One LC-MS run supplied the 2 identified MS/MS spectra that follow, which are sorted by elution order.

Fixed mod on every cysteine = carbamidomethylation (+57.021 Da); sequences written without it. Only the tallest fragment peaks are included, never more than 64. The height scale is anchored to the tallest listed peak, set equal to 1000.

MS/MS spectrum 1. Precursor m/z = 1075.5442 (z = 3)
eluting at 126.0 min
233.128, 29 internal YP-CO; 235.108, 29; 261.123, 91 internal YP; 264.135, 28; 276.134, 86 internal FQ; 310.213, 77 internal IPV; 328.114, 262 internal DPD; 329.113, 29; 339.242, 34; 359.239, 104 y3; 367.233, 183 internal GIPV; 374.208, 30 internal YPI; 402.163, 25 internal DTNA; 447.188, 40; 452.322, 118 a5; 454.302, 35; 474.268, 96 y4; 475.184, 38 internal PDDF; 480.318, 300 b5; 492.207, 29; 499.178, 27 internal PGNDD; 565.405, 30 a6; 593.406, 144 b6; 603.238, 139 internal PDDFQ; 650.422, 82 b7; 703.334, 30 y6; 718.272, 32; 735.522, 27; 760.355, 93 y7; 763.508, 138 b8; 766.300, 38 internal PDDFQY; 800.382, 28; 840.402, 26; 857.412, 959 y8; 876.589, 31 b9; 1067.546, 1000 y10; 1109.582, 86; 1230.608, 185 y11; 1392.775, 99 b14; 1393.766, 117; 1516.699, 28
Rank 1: LGIPVIGILDTNADPDDFQYPIPGNDDAIR
Certainty: 90%
Share of listed intensity explained: 89%

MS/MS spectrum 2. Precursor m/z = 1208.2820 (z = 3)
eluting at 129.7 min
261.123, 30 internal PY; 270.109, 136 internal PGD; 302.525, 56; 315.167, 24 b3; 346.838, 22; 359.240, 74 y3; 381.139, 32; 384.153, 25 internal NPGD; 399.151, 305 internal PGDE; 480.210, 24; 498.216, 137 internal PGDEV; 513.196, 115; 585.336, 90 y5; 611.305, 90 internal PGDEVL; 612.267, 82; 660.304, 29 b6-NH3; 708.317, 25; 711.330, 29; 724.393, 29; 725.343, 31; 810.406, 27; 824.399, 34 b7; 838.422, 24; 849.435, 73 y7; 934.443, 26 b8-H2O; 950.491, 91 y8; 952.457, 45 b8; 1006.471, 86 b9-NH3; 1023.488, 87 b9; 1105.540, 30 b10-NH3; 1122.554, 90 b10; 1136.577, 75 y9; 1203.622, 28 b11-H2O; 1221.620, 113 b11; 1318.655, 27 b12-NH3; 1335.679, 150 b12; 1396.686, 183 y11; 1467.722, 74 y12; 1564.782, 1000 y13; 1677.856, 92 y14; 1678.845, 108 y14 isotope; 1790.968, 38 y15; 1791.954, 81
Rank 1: QSVYQAFQAVVNPGDEVLLPAPYWTTYPEAIR
Certainty: 99%
Share of listed intensity explained: 85%

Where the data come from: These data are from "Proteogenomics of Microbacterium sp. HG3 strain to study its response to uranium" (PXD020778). The sample was taken from Microbacterium sp. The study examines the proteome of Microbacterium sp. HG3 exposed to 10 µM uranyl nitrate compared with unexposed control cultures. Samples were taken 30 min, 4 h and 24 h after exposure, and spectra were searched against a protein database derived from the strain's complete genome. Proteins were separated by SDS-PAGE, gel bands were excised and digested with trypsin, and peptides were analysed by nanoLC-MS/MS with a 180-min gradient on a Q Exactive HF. The sample: strain: HG3. enzyme=trypsin. Mass spectrometer: Q Exactive HF.